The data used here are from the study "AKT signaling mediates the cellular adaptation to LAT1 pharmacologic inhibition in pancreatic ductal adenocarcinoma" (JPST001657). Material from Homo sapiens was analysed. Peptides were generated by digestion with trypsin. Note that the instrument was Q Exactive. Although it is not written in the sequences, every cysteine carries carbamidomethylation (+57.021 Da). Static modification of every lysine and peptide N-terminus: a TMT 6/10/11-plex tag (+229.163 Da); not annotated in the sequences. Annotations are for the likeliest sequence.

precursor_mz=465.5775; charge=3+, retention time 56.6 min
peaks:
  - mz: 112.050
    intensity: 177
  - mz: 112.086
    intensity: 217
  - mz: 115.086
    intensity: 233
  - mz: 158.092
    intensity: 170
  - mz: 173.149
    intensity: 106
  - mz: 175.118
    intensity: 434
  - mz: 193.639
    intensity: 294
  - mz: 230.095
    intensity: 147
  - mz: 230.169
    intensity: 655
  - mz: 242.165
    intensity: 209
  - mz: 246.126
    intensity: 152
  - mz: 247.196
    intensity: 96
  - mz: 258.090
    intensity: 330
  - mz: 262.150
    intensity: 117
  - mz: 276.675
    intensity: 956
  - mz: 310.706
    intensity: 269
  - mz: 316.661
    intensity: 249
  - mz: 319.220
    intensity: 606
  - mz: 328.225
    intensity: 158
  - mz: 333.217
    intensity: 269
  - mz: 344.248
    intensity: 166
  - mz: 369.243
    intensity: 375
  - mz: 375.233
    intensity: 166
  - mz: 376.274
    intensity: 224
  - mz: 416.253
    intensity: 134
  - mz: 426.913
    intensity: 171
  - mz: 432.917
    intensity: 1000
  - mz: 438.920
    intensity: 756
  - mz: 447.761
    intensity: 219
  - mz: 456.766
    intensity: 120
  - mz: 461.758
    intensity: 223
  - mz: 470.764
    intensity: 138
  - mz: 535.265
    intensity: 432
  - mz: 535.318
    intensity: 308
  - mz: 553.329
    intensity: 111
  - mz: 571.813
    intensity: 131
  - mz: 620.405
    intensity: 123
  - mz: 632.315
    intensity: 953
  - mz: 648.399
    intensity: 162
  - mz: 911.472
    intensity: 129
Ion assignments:
175.118: y1
262.150: y2
375.233: y3
535.265: y4
632.315: y5
316.661: y5++
193.639: b1++
242.165: b2++
158.092: y1-NH3
911.472: y8-H3PO4
276.675: b3-H3PO4++
333.217: b4-H3PO4++
461.758: b6-H3PO4++
432.917: prec-H3PO4+++
230.095: PC-CO internal
258.090: PC internal
112.086: immonium R-NH3
230.169: tag ion
Candidate: RPS[Phospho]LPCISR - 99%
Mods: phosphorylation on S3; Elemental formula: C53[13C]4H101N17[15N]O18PS; Monoisotopic mass: 1393.7104 Da; Share of listed intensity explained: 58%; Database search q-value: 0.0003; Protein match: cGMP-inhibited 3',5'-cyclic phosphodiesterase 3B (PDE3B, Q13370); Location: 316-324; Neutral mass: 1393.711 Da